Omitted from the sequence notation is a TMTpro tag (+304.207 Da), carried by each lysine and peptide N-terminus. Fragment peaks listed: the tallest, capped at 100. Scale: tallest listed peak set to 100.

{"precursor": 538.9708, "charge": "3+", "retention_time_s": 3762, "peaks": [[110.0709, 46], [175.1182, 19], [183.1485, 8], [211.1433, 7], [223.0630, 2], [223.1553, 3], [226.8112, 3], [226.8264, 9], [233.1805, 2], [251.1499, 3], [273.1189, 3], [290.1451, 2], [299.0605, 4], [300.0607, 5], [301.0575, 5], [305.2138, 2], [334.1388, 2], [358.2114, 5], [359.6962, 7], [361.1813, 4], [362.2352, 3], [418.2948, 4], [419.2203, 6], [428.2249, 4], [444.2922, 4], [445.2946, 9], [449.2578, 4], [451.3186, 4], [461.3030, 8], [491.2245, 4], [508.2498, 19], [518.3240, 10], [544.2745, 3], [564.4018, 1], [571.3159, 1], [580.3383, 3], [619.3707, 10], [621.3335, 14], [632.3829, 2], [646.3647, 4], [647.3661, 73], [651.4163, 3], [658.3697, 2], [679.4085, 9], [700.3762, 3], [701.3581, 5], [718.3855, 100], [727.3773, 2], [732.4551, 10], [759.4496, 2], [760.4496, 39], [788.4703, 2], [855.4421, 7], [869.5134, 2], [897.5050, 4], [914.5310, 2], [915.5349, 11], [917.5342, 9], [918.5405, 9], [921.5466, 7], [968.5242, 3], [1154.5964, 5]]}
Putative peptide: GVGQ[+0.9840]IHPIFADR
Confidence: 0.99
Other candidates: nothing close
Modified residues: deamidation on Q4
Formula: C67[13C]7H116N18[15N]2O20
Explained intensity: 79%
Cleavages seen: 11 of 11
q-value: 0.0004
Precursor neutral mass: 1613.891 Da
Residues whose order the peaks leave open: none
Fragment assignments:
110.07	imm(H)
175.12	y1
183.15	int. PI-CO
211.14	int. PI
223.16	int. IH-CO
251.15	int. IH
273.12	y2-NH3
290.15	y2
305.21	intact tag
334.14	int. FAD
358.21	int. PIF
359.70	y6(2+)
361.18	y3
362.24	b1
419.22	y7-H2O(2+)
428.22	y7(2+)
449.26	b6(2+)
461.30	b2
491.22	y4-NH3
508.25	y4
518.32	b3
544.27	int. PIFAD
619.37	a4
621.33	y5
647.37	b4
700.38	y6-H2O
701.36	y6-NH3
718.39	y6
732.46	a5
760.45	b5
855.44	y7
869.51	a6
897.51	b6
968.52	y8
1154.60	y10

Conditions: Peptides were produced with trypsin as the protease. Instrument = Orbitrap Fusion Lumos.